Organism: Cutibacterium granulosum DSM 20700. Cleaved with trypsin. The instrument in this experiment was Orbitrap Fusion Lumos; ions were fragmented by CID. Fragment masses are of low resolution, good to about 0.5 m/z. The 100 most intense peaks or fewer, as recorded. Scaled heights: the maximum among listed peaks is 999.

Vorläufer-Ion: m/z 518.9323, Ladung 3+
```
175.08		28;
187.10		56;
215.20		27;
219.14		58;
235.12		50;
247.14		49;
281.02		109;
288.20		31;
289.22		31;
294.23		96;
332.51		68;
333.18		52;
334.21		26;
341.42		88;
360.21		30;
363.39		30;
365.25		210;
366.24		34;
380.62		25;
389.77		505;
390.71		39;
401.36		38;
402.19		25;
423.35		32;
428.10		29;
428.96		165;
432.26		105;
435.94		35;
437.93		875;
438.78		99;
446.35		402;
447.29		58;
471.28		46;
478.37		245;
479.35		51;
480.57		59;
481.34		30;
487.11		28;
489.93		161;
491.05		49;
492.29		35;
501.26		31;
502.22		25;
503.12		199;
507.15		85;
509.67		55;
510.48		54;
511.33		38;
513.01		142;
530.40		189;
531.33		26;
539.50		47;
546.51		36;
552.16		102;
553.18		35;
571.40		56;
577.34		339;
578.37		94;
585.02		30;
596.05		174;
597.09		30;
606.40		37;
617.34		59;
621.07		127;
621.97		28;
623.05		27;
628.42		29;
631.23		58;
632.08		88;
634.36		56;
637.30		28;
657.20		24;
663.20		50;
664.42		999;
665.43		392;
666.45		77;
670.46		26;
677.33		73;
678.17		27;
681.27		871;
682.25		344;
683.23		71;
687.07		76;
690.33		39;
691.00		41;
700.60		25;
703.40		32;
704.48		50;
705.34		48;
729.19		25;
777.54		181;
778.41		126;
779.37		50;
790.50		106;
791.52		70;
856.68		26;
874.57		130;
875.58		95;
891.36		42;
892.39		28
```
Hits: {"HPSDDEPLSVLAFK": "very high"}
Chemical formula: C70H107N17O23
Precursor error: +1.6 ppm
Intensity explained: 60%
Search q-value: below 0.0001
Source protein: Elongation factor G (fusA, A0A9X5LUN3)
Taxon: Cutibacterium granulosum
Order not shown by the fragments: H1-P2, S3-D5, F13-K14
Peak identities:
- b2, 235.12
- y2, 294.23
- b6^2, 341.42
- y3, 365.25
- y3 isotope, 366.24
- y8-H2O^2, 428.96
- y8^2, 437.93
- b8^2, 446.35
- y4, 478.37
- y4 isotope, 479.35
- b9^2, 489.93
- prec-H2O^3, 513.01
- b10-H2O^2, 530.40
- b5, 552.16
- b5 isotope, 553.18
- y5, 577.34
- y5 isotope, 578.37
- b11^2, 596.05
- y6, 664.42
- y6 isotope, 665.43
- b6, 681.27
- b6 isotope, 682.25
- y7, 777.54
- y8, 874.57
- b8, 891.36
- b8 isotope, 892.39